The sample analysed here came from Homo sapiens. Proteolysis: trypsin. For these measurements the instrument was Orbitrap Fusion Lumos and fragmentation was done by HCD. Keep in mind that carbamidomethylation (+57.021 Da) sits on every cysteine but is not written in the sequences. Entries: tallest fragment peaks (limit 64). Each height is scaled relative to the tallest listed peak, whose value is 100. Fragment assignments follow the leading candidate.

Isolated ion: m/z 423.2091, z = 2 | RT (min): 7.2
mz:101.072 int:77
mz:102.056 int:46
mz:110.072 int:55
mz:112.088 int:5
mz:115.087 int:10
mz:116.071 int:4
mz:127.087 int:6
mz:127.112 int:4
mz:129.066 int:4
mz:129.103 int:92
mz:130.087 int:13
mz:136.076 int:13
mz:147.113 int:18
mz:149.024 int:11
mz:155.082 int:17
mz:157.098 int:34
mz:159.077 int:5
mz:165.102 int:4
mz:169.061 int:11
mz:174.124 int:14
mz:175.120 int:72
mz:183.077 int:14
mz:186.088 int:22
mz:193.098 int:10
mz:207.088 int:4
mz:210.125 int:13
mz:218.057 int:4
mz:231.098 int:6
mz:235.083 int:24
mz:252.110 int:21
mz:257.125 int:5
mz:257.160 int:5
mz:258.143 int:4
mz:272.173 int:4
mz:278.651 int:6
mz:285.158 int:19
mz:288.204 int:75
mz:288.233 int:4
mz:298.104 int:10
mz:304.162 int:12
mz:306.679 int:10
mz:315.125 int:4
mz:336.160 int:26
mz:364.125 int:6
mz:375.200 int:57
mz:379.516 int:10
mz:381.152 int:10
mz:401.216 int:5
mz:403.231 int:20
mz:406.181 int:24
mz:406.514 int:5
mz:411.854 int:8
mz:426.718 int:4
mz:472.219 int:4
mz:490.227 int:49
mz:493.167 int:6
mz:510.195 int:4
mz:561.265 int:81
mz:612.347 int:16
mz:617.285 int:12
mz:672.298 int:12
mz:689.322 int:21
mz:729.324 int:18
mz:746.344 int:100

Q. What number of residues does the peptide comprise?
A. It has 8 residues.

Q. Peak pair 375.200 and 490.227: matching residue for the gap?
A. The residue mass of aspartate (D) is 115.027, which matches the gap of 115.027.

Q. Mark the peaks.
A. 175.12: y1, 304.16: y2, 375.20: y3, 490.23: y4, 561.27: y5, 689.32: y6, 746.34: y7, 157.10: b2, 285.16: b3, 472.22: y4-H2O, 672.30: y6-NH3, 336.16: y6-H2O 2+, 729.32: y7-NH3, 129.10: a2, 257.16: a3, 186.09: GQ internal, 257.13: GQA internal, 101.07: Q immonium, 102.06: E immonium, 112.09: R-NH3 immonium

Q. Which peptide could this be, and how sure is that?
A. VGQADAER
Confidence: high

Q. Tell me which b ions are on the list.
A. b2 and b3.

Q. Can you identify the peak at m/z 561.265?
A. At m/z 561.265: y5, corresponding to the last 5 residues (ADAER), charge 1+.

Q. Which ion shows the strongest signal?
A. m/z 746.344 is y7: the last 7 residues (GQADAER), charge 1+.

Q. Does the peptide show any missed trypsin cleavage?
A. No missed sites.